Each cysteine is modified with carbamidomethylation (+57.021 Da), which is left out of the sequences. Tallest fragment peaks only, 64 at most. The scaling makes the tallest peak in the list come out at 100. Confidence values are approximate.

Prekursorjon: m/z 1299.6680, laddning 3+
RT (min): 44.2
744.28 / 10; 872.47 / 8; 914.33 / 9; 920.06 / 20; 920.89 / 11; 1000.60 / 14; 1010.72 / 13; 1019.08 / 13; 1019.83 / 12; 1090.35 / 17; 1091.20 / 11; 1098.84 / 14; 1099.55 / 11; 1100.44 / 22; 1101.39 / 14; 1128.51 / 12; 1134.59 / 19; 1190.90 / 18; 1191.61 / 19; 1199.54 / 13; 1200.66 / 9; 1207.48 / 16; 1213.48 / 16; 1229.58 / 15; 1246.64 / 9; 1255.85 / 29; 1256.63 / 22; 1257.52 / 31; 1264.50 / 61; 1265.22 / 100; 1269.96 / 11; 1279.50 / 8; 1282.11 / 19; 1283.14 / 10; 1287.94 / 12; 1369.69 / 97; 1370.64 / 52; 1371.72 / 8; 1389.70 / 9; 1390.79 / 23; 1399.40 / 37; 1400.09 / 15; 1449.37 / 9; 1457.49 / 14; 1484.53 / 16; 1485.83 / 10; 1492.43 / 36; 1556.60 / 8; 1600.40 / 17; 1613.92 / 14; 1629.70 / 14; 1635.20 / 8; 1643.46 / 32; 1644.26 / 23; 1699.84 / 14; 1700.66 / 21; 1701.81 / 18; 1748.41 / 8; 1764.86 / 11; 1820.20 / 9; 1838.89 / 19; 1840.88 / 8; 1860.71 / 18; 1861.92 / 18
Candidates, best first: {"KLQELSSKADEASELACPTPKEDGLAQQQTQLNLR": "almost certain"}
Elemental formula: C163H274N48O60S | Theoretical neutral mass: 3895.9586 Da | Explained intensity: 59% | Bond coverage: 20 of 34 | Protein match: Fatty acid synthase (FASN, P49327) | Residues: 2186-2220 | Organism: Homo sapiens | Measured neutral mass: 3895.982 Da | Residues whose order the peaks leave open: K1-E4, A9-D10, A12-E14, P18-T19, P20-K21, G24-L25, T30-L32, N33-R35
Fragment annotation: 744.28 [y6]; 872.47 [y7]; 914.33 [b8]; 920.06 [y16^2+]; 1000.60 [y8]; 1019.08 [y18^2+]; 1098.84 [y19^2+]; 1100.44 [b10]; 1101.39 [b10 13C]; 1128.51 [y9]; 1134.59 [y20^2+]; 1190.90 [y21^2+]; 1199.54 [y10]; 1200.66 [y10 13C]; 1207.48 [b22^2+]; 1229.58 [b11]; 1255.85 [y22^2+ or b23-H2O^2+]; 1264.50 [b23^2+]; 1369.69 [y12]; 1370.64 [y12 13C]; 1399.40 [y25^2+]; 1449.37 [b27^2+]; 1484.53 [y13]; 1492.43 [y27^2+]; 1556.60 [y28^2+]; 1613.92 [y14]; 1629.70 [b15]; 1643.46 [y30^2+]; 1699.84 [y31^2+]; 1700.66 [b16]; 1701.81 [b16 13C]; 1748.41 [b32^2+]; 1838.89 [y16]; 1860.71 [b17]

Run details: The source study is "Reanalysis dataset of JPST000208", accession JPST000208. Sample organism: Homo sapiens. The sample: material: cultured cells; health: colorectal cancer; mixed cell lines: SW480 (non-metastatic) and SW620 (metastatic). The protein sample was treated with trypsin for digestion. The mass spectrometer used for acquisition was LTQ Orbitrap Velos. Fragment tolerance: 0.5 m/z.